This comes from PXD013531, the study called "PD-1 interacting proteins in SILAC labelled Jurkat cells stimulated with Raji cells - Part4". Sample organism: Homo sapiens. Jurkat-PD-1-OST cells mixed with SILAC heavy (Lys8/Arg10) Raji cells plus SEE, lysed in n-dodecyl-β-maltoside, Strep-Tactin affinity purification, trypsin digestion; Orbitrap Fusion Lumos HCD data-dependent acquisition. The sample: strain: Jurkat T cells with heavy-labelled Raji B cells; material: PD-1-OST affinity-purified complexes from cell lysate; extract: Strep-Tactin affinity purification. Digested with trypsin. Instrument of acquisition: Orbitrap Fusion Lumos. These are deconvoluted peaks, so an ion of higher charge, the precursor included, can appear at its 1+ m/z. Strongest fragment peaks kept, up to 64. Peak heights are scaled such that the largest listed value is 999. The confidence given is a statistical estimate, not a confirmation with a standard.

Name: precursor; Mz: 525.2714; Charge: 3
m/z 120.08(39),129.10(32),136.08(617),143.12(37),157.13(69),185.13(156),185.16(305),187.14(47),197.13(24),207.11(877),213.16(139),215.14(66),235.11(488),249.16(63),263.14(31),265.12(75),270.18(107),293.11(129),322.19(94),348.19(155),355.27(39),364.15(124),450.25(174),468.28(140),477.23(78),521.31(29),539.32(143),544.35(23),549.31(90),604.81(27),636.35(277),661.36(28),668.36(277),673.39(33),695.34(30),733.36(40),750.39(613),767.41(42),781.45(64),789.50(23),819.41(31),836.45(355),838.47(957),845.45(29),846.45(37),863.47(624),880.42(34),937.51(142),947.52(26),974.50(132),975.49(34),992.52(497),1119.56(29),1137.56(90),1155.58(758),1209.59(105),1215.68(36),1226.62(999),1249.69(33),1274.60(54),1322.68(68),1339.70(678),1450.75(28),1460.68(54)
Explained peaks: 185.13 y1 +R(+10.01) | 322.19 y2 +H | 450.25 y3 +Q | 549.31 y4 +V | 636.35 y5 +S | 750.39 y6 +N | 863.47 y7 +L | 992.52 y8 +E | 1155.58 y9 +Y | 1226.62 y10 +A | 1339.70 y11 +I | 235.11 b2 +AY | 348.19 b3 +I | 695.34 b12²⁺ | 733.36 y6-NH3 | 846.45 y7-NH3 | 974.50 y8-H2O | 975.49 y8-NH3 | 1209.59 y10-NH3 | 604.81 y10-H2O²⁺ | 1322.68 y11-NH3 | 661.36 y11-H2O²⁺ | 207.11 a2 | 265.12 int(YE-CO) | 293.11 int(YE) | 364.15 int(AYE) | 477.23 int(IAYE) | 136.08 Imm-Y
Match: AYIAYELNSVQHR(+10.01), probability 99%
PTMs: a heavy SILAC label on R13
Calculated monoisotopic mass: 1572.7924 Da
Error: -0.0 ppm
Bonds covered: 11 of 12
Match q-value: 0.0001